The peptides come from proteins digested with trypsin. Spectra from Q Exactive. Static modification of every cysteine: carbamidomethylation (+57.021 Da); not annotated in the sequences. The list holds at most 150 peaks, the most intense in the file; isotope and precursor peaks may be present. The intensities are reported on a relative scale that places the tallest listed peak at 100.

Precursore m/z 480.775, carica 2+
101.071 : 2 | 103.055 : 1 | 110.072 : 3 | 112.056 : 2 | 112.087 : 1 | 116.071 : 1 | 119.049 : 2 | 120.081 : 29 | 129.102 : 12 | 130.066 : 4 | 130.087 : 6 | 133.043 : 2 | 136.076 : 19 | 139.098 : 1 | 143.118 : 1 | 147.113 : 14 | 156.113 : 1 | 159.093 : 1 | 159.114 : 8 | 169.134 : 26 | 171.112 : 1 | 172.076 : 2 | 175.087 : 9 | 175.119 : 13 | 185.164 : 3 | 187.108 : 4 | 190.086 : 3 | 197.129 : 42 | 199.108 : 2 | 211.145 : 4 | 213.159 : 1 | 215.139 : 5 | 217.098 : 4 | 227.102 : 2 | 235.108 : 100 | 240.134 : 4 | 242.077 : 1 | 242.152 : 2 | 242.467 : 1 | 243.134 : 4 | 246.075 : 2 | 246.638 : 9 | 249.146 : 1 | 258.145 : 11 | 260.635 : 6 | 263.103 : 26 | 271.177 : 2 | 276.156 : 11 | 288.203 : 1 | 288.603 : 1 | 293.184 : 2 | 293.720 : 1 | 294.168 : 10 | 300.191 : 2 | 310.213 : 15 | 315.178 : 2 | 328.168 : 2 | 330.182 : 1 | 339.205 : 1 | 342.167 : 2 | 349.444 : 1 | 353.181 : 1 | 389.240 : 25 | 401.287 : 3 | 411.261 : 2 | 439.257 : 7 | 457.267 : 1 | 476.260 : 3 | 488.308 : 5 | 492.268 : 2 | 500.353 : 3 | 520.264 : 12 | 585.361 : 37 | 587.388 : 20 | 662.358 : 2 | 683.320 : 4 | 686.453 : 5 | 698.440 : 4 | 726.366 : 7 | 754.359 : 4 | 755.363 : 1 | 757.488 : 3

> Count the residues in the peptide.
8 residues in total.

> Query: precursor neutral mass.
Subtract 1.00728 from the m/z and multiply the result by 2: 959.535 Da.

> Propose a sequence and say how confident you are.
{"DFIPVIEK": "99%"}

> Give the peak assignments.
y1	147.113
y2	276.156
y3	389.240
y4	488.308
y5	585.361
y5++	293.184
y6	698.440
b2	263.103
y1-H2O	129.102
y1-NH3	130.087
y2-H2O	258.145
a2	235.108
int. PV-CO	169.134
int. VI-CO	185.164
int. PV	197.129
int. IP	211.145
int. VI	213.159
int. IE-CO	215.139
int. IE	243.134
int. IPV	310.213
int. PVIE	439.257
imm F	120.081
Probably mixed in: RHPEYAVSVLLR, 3+, precursor 480.61. Ions: y1 175.119, y2 288.203, b2 294.168, y3 401.287, y4 500.353, b4 520.264, y5 587.388, y6 686.453, b6 754.359